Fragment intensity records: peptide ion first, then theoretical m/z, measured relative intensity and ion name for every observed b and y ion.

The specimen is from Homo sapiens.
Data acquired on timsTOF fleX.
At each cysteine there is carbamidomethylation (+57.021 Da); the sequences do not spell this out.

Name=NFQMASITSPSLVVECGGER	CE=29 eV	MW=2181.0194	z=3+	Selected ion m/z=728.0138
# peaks
262.119; 2146 <b(2)>
361.183; 2617 <y(3)>
390.177; 3176 <b(3)>
403.677; 987 <y(7) 2+>
418.204; 2446 <y(4)>
453.211; 3262 <y(8) 2+>
521.218; 4893 <b(4)>
578.235; 1245 <y(5)>
592.255; 2361 <b(5)>
601.795; 10000 <y(11) 2+>
645.311; 3176 <y(12) 2+>
679.287; 1974 <b(6)>
695.835; 3047 <y(13) 2+>
707.278; 5195 <y(6)>
752.377; 2661 <y(14) 2+>
792.371; 386 <b(7)>
795.893; 2532 <y(15) 2+>
806.346; 8496 <y(7)>
831.412; 1931 <y(16) 2+>
893.419; 1846 <b(8)>
896.932; 3047 <y(17) 2+>
905.415; 2146 <y(8)>
960.961; 2318 <y(18) 2+>
980.451; 4978 <b(9)>
1018.499; 386 <y(9)>
1105.531; 386 <y(10)>
1164.535; 2061 <b(11)>
1202.583; 2017 <y(11)>
1277.620; 429 <b(12)>
1289.615; 515 <y(12)>
1390.663; 1974 <y(13)>
$$$$

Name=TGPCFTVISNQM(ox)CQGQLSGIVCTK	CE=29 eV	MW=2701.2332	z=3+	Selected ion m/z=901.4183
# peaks
408.191; 5000 <y(3)>
507.260; 8804 <y(4)>
563.228; 2612 <b(5)>
595.814; 4329 <y(11) 2+>
620.344; 3879 <y(5)>
664.276; 3582 <b(6)>
675.829; 4626 <y(12) 2+>
677.365; 6865 <y(6)>
749.347; 10000 <y(13) 2+>
763.344; 5371 <b(7)>
764.397; 4553 <y(7)>
813.376; 7461 <y(14) 2+>
876.428; 7539 <b(8)>
877.481; 7090 <y(8)>
913.913; 4553 <y(16) 2+>
963.460; 3657 <b(9)>
970.455; 3208 <y(17) 2+>
1062.561; 1716 <y(10)>
1070.513; 1567 <y(19) 2+>
1077.503; 3208 <b(10)>
1512.628; 746 <b(13)>
$$$$

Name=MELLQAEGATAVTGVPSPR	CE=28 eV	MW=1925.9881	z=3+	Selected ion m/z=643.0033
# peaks
374.174; 2179 <b(3)>
456.257; 3589 <y(4)>
555.325; 3525 <y(5)>
612.346; 10000 <y(6)>
615.317; 1346 <b(5)>
686.354; 3206 <b(6)>
713.394; 8398 <y(7)>
812.462; 2756 <y(8)>
815.397; 1859 <b(7)>
872.418; 769 <b(8)>
883.500; 3845 <y(9)>
943.455; 1666 <b(9)>
984.547; 5259 <y(10)>
1044.503; 1538 <b(10)>
1055.584; 2115 <y(11)>
1112.606; 641 <y(12)>
1214.609; 3013 <b(12)>
$$$$

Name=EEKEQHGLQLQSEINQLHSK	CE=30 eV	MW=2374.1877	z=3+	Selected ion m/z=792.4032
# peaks
371.204; 7529 <y(3)>
660.831; 10000 <b(11) 2+>
712.878; 8022 <y(12) 2+>
726.389; 8271 <y(6)>
839.473; 2346 <y(7)>
866.460; 8887 <y(15) 2+>
930.490; 9507 <y(16) 2+>
951.453; 6421 <b(8)>
1003.003; 9878 <b(17) 2+>
1055.548; 1111 <y(9)>
1079.512; 2469 <b(9)>
$$$$

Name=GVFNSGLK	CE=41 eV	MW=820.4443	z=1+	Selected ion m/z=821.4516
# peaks
304.166; 7778 <b(3)>
404.250; 10000 <y(4)>
505.241; 7036 <b(5)>
518.293; 5679 <y(5)>
562.262; 6172 <b(6)>
665.362; 7529 <y(6)>
$$$$

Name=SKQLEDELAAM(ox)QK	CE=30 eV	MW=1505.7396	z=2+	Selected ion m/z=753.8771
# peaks
457.277; 8853 <b(4)>
493.244; 1803 <y(4)>
677.365; 9673 <y(6)>
701.346; 1476 <b(6)>
921.435; 10000 <y(8)>
943.473; 8687 <b(8)>
1014.510; 5903 <b(9)>
1163.561; 9180 <y(10)>
1291.620; 6230 <y(11)>
$$$$

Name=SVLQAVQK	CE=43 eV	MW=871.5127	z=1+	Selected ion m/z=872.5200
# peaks
374.240; 7500 <y(3)>
428.250; 5093 <b(4)>
445.277; 5557 <y(4)>
499.287; 7222 <b(5)>
573.336; 4443 <y(5)>
598.356; 6665 <b(6)>
726.414; 10000 <b(7)>
$$$$

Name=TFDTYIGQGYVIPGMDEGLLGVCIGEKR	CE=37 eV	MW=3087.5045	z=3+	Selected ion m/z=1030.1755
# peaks
465.198; 4074 <b(4)>
628.261; 2964 <b(5)>
762.393; 3210 <y(6)>
798.367; 2594 <b(7)>
865.932; 6421 <y(16) 2+>
926.425; 1235 <b(8)>
1053.540; 9508 <y(19) 2+>
1082.050; 9385 <y(20) 2+>
1174.590; 10000 <y(22) 2+>
1231.133; 4938 <y(23) 2+>
$$$$

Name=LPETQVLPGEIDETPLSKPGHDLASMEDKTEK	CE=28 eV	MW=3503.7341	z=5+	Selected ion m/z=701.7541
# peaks
377.203; 1207 <y(3)>
441.234; 4224 <b(4)>
505.298; 5864 <y(4)>
569.293; 9312 <b(5)>
576.284; 4568 <y(10) 2+>
668.361; 7153 <b(6)>
702.327; 8276 <y(12) 2+>
749.368; 2585 <y(6)>
779.364; 10000 <y(14) 2+>
781.445; 8623 <b(7)>
880.408; 1982 <y(7)>
935.520; 5259 <b(9)>
967.440; 5088 <y(8)>
991.996; 8188 <y(18) 2+>
1064.562; 2156 <b(10)>
1164.555; 5347 <y(21) 2+>
$$$$

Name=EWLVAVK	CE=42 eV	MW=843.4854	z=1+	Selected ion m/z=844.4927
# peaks
316.129; 7778 <b(2)>
317.218; 6333 <y(3)>
416.287; 4666 <y(4)>
429.213; 6445 <b(3)>
528.282; 8779 <b(4)>
529.371; 7222 <y(5)>
599.319; 9668 <b(5)>
698.387; 5444 <b(6)>
715.450; 10000 <y(6)>
$$$$

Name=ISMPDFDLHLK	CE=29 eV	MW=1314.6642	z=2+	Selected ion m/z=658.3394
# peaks
260.197; 1212 <y(2)>
332.164; 1985 <b(3)>
397.256; 1855 <y(3)>
429.217; 1649 <b(4)>
510.340; 1700 <y(4)>
544.244; 232 <b(5)>
625.367; 3093 <y(5)>
691.312; 1185 <b(6)>
772.435; 1985 <y(6)>
806.339; 1237 <b(7)>
887.462; 1443 <y(7)>
919.423; 1108 <b(8)>
984.515; 10000 <y(8)>
1056.482; 567 <b(9)>
1115.555; 1934 <y(9)>
1169.566; 1417 <b(10)>
1202.587; 3223 <y(10)>
$$$$

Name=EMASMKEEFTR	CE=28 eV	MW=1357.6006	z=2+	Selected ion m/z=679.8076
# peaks
332.127; 4348 <b(3)>
419.159; 6523 <b(4)>
423.235; 8408 <y(3)>
552.278; 1594 <y(4)>
681.320; 7246 <y(5)>
809.415; 9419 <y(6)>
940.456; 10000 <y(7)>
1027.488; 9712 <y(8)>
1083.448; 3767 <b(9)>
1098.525; 8550 <y(9)>
1184.496; 7393 <b(10)>
$$$$